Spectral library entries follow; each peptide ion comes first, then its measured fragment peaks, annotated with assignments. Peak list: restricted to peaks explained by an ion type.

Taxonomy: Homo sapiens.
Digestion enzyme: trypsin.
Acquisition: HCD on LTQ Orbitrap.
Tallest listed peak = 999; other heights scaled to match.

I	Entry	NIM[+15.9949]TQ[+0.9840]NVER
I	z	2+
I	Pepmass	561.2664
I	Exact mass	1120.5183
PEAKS
175.1187 (120) y1
200.1389 (999) a2
228.1338 (224) b2
249.0899 (28) M[+15.9949]T internal
304.1609 (79) y2
311.1708 (39) b3-64
375.1690 (96) b3
403.2293 (48) y3
415.7029 (38) y7-64(2+)
438.6969 (87) y7-18(2+)
447.7020 (75) y7(2+)
495.2390 (35) y8-18(2+)
504.2442 (70) y8(2+)
517.2720 (186) y4
529.2665 (46) precursor-64(2+)
552.2603 (32) precursor-18(2+)
646.3145 (188) y5
729.3517 (50) y6-18
747.3621 (718) y6
830.3992 (622) y7-64
876.3870 (88) y7-18
894.3973 (843) y7
$$$$
Certainty: 0.98

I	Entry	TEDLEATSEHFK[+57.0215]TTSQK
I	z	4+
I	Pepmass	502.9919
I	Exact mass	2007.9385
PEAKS
102.0548 (177) E immonium
129.1020 (146) y1-18
201.1228 (999) DL-28 internal
203.1021 (835) a2
229.1176 (333) DL internal
231.0969 (481) b2
243.1330 (100) LE internal
245.0762 (93) ED internal
346.1234 (379) b3
358.1599 (145) EDL internal
450.8918 (87) y11(3+)
459.2069 (92) b4
498.4877 (112) precursor-18(4+)
498.7390 (114) precursor-17(4+)
517.2733 (240) y8(2+)
564.2979 (145) y5
581.7944 (89) y9(2+)
588.2460 (88) b5
593.6212 (97) y15(3+)
625.3104 (556) y10(2+)
666.8285 (84) y11-18(2+)
675.8340 (699) y11(2+)
702.3470 (210) y12-18(2+)
711.3523 (885) y12(2+)
749.4158 (116) y6
766.8685 (429) y13-18(2+)
775.8735 (849) y13(2+)
896.4807 (187) y7
$$$$
Certainty: 0.90

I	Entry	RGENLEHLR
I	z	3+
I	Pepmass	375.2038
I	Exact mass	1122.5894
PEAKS
102.0548 (229) E immonium
110.0711 (269) H immonium
158.0919 (65) y1-17
175.1184 (493) y1
213.1338 (260) y3(2+)
214.1293 (70) b2
223.1542 (45) HL-28 internal
249.0972 (87) EH-18 internal
251.1493 (89) HL internal
267.1079 (62) EH internal
268.6492 (52) y4-18(2+)
271.1754 (50) y2-17
288.2021 (322) y2
315.1767 (105) a3
343.1711 (319) b3
369.1985 (73) precursor-18(3+)
369.5282 (141) precursor-17(3+)
408.2338 (65) y3-17
425.2604 (624) y3
429.2192 (133) a4
440.1865 (95) b4-17
457.2138 (999) b4
536.2917 (139) y4-18
542.3032 (249) a5
554.3026 (370) y4
570.2973 (246) b5
671.3450 (84) a6
699.3391 (110) b6
$$$$
Certainty: 0.99